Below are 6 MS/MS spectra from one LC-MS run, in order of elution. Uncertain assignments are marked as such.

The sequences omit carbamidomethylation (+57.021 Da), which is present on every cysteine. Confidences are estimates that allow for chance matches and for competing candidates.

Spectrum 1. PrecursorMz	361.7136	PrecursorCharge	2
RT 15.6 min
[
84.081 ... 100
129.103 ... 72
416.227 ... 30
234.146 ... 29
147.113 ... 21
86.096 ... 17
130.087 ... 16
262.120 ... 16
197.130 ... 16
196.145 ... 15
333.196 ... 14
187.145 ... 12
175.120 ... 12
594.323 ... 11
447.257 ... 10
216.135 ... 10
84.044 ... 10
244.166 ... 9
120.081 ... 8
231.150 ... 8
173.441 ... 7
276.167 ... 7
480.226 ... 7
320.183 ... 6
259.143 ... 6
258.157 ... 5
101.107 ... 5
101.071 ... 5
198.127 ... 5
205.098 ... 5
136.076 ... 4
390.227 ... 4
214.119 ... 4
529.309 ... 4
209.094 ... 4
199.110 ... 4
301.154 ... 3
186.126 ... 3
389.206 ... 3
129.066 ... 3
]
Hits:
1. KFGGVSK - confident, 99%
Theoretical neutral mass: 721.4123 Da | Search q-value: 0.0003 | Protein: Ion-translocating oxidoreductase complex subunit D (rnfD, D5RF79)
Peak assignments: 84.081 [Imm-K-NH3]; 129.103 [y1-H2O]; 234.146 [y2]; 147.113 [y1]; 130.087 [y1-NH3]; 262.120 [int. FGG]; 333.196 [b3]; 594.323 [y6]; 447.257 [y5]; 216.135 [y2-H2O]; 120.081 [Imm-F]; 276.167 [b2]; 259.143 [b2-NH3]; 258.157 [b2-H2O]; 101.107 [a1]; 390.227 [y4]; 214.119 [int. GGV]

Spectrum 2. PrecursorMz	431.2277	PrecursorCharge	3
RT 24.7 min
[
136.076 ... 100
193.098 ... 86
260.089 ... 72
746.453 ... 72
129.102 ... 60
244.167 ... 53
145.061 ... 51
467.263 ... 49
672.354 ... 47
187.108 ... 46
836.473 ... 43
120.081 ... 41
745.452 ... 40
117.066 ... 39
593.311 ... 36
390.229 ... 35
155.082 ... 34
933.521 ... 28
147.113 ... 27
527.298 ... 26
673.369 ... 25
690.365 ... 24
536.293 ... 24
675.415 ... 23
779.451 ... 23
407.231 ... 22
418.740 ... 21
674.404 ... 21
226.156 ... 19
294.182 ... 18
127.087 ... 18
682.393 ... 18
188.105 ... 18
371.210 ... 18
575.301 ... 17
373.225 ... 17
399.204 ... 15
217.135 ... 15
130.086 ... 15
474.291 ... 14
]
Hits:
1. SGDVPGPFKYPK - confident, 99%
Theoretical neutral mass: 1290.6608 Da | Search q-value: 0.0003 | Protein: L-serine ammonia-lyase (sdaA, D5RCJ4)
Peak assignments: 136.076 [Imm-Y]; 260.089 [b3]; 129.102 [y1-H2O]; 244.167 [y2]; 145.061 [b2]; 467.263 [y8²⁺]; 836.473 [y7]; 120.081 [Imm-F]; 117.066 [a2]; 390.229 [y6²⁺]; 155.082 [int. PG]; 933.521 [y8]; 147.113 [y1]; 527.298 [int. PGPFK]; 690.365 [int. PGPFKY]; 536.293 [int. PFKY]; 779.451 [y6]; 407.231 [y3]; 418.740 [y7²⁺]; 226.156 [y2-H2O]; 127.087 [int. PG-CO]; 682.393 [y5]; 373.225 [int. PFK]; 399.204 [int. PGPF]; 130.086 [y1-NH3]

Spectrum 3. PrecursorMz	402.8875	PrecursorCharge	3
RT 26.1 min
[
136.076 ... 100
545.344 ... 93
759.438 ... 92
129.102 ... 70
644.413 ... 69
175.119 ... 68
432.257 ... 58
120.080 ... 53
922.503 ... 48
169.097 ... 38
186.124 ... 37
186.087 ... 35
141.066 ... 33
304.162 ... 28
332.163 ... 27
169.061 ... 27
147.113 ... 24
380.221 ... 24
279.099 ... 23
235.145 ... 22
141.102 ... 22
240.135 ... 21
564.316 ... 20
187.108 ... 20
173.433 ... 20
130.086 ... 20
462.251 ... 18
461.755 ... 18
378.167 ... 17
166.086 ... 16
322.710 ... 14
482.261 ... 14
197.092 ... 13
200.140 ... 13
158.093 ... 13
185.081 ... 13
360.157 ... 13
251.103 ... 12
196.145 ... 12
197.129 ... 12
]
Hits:
1. ANVYDVLKER - confident, 99%
Theoretical neutral mass: 1205.6404 Da | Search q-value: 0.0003 | Protein: Tyrosine--tRNA ligase (tyrS, Q8RH57)
Peak assignments: 136.076 [Imm-Y]; 545.344 [y4]; 759.438 [y6]; 644.413 [y5]; 175.119 [y1]; 432.257 [y3]; 922.503 [y7]; 186.087 [b2]; 304.162 [y2]; 169.061 [b2-NH3]; 380.221 [y6²⁺]; 279.099 [int. YD]; 461.755 [y7²⁺]; 378.167 [int. VYD]; 322.710 [y5²⁺]; 158.093 [a2]; 251.103 [int. YD-CO]

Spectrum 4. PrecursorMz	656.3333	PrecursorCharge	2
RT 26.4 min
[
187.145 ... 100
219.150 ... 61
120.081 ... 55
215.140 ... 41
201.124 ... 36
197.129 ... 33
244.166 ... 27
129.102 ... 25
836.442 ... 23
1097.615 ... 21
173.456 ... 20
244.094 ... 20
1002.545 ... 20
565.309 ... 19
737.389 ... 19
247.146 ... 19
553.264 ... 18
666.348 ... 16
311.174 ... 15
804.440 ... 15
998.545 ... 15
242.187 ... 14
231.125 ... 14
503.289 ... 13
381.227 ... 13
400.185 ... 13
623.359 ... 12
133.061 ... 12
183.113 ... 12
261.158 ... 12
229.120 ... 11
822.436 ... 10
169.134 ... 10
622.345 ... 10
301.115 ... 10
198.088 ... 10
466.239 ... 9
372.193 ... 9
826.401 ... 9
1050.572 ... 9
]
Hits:
1. FVNEGVLKYEN - confident, 99%
Theoretical neutral mass: 1310.6507 Da | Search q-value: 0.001 | Protein: Serine/threonine protein kinase (HMPREF0397_2114, D5RFX9)
Peak assignments: 219.150 [a2]; 120.081 [Imm-F]; 244.094 [y2-H2O]; 247.146 [b2]; 553.264 [y4]; 666.348 [y5]; 400.185 [int. VNEG]; 133.061 [y1]; 822.436 [y7]; 301.115 [int. NEG]; 1050.572 [b9]

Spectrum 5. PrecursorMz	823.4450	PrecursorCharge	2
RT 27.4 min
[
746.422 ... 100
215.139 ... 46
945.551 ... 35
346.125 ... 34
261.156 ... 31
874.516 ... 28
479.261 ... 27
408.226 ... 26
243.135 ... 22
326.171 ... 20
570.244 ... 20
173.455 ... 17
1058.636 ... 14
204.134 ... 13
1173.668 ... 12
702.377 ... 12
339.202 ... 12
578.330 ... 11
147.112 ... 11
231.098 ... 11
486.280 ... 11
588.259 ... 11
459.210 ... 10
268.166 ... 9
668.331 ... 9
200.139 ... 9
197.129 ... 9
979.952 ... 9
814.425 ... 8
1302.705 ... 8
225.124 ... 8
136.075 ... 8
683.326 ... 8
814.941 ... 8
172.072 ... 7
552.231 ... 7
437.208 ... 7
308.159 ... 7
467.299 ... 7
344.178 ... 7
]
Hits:
1. ELTEDLAKPAVAFGGK - tentative, 50%
2. ELTEDIAKPAVAFGGK - tentative, 50%
I/L variants: identical fragment masses.
Peak assignments for the leading candidate: 746.422 [y8]; 215.139 [a2]; 945.551 [y10]; 346.125 [int. TED]; 261.156 [y3]; 874.516 [y9]; 479.261 [y5]; 408.226 [y4]; 243.135 [b2]; 326.171 [b3-H2O]; 570.244 [b5-H2O]; 1058.636 [y11]; 204.134 [y2]; 1173.668 [y12]; 702.377 [y14²⁺]; 339.202 [int. PAVA]; 578.330 [y6]; 147.112 [y1]; 231.098 [int. TE]; 588.259 [b5]; 459.210 [int. LTED]; 268.166 [int. PAV]; 200.139 [int. AK]; 814.425 [p-H2O²⁺]; 1302.705 [y13]; 225.124 [b2-H2O]; 683.326 [b6-H2O]; 814.941 [p-NH3²⁺]; 344.178 [b3]

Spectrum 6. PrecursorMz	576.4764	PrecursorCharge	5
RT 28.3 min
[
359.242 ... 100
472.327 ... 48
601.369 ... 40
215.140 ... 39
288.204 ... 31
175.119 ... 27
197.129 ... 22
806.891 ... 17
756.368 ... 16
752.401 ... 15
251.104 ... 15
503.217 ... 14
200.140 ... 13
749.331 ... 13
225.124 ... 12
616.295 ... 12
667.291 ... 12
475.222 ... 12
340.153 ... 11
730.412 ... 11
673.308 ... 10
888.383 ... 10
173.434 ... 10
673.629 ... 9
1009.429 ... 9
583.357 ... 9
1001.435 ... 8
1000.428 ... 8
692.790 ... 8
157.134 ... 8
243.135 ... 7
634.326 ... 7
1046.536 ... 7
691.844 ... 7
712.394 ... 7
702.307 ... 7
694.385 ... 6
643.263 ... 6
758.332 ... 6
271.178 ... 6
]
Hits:
1. ELDYLVVHHM(ox)EPDHCGSIEELALR - fairly confident, 90%
Theoretical neutral mass: 2877.3426 Da | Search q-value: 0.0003 | Protein: Metallo-beta-lactamase domain protein (HMPREF0397_1186, D5RDA1)
Peak assignments: 359.242 [y3]; 472.327 [y4]; 601.369 [y5]; 215.140 [a2]; 288.204 [y2]; 175.119 [y1]; 503.217 [b4-H2O]; 225.124 [b2-H2O]; 616.295 [b5-H2O]; 340.153 [b3-H2O]; 730.412 [y6]; 1009.429 [b17-H2O²⁺]; 583.357 [y5-H2O]; 243.135 [b2]; 712.394 [y6-H2O]; 271.178 [y2-NH3]

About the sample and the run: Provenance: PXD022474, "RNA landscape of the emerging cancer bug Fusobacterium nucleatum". The sample is from Fusobacterium nucleatum subsp. nucleatum ATCC 23726. Experimental condition: strain: ATCC 23726. Proteolysis was carried out with trypsin. Instrument: Orbitrap Fusion (fragmentation by HCD).